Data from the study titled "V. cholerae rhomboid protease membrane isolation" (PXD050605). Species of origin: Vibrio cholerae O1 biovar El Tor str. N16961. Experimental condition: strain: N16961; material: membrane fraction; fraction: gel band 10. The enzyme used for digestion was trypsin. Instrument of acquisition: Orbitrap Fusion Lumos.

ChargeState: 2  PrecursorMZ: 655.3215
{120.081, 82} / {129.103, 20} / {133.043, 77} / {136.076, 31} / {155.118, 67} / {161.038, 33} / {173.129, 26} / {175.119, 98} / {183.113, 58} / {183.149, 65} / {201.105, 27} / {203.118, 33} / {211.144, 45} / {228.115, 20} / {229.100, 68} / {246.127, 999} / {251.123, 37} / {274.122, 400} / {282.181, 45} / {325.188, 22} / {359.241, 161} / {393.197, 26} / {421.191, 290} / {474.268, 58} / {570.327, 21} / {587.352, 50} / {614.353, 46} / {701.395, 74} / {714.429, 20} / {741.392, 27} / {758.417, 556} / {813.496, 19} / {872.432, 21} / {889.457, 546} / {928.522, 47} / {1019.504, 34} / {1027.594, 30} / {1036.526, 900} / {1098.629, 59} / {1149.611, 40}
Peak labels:
* 175.119 = y1
* 359.241 = y3
* 474.268 = y4
* 587.352 = y5
* 701.395 = y6
* 758.417 = y7
* 889.457 = y8
* 1036.526 = y9
* 1149.611 = y10
* 274.122 = b2
* 421.191 = b3
* 570.327 = y5-NH3
* 741.392 = y7-NH3
* 872.432 = y8-NH3
* 1019.504 = y9-NH3
* 133.043 = a1
* 246.127 = a2
* 393.197 = a3
* 120.081 = immonium F
Assignment: C[Carbamidomethyl]LFMGNLDALR
Reliability: almost certain
Modifications: carbamidomethylation on C1 | Precursor error: -2.6 ppm | From protein: GDP-mannose 4,6-dehydratase (gmd, Q06952) | Position in protein: 216-226 | Neutral mass: 1308.628 Da